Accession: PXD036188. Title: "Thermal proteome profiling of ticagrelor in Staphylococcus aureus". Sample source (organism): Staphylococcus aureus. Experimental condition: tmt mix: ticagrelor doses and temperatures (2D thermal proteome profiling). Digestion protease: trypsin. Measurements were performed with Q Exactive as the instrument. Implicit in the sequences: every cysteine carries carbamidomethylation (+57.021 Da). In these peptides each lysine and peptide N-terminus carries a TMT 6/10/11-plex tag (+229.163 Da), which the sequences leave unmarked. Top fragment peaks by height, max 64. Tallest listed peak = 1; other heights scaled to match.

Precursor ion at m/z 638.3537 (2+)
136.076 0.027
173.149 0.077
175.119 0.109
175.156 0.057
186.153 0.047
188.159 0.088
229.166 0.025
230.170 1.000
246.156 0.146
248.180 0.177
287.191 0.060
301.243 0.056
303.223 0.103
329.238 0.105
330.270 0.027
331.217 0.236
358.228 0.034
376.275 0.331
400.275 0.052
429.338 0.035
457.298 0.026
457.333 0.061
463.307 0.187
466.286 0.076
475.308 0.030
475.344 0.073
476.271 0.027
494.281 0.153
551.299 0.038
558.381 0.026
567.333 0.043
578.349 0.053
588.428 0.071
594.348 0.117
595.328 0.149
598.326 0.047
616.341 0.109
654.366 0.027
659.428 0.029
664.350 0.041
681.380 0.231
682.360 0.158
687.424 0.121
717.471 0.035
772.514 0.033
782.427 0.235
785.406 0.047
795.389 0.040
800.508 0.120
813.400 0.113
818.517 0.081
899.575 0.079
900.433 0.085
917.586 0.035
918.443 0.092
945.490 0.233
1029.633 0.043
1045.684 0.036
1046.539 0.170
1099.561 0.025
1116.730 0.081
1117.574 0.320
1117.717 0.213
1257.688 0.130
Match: TYTSMSK
Certainty: secure
Modifications: only the fixed ones; Monoisotopic mass: 1274.6946 Da; Bonds covered: 6 of 6; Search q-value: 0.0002; Order not shown by the fragments: none
Fragment ions: {"136.076": "Imm-Y", "230.170": "whole tag", "303.223": "a1", "331.217": "b1", "376.275": "y1", "463.307": "y2", "466.286": "a2", "476.271": "b2-H2O", "494.281": "b2", "567.333": "a3", "594.348": "y3", "595.328": "b3", "654.366": "a4", "664.350": "b4-H2O", "681.380": "y4", "682.360": "b4", "782.427": "y5", "785.406": "a5", "795.389": "b5-H2O", "813.400": "b5", "900.433": "b6", "945.490": "y6"}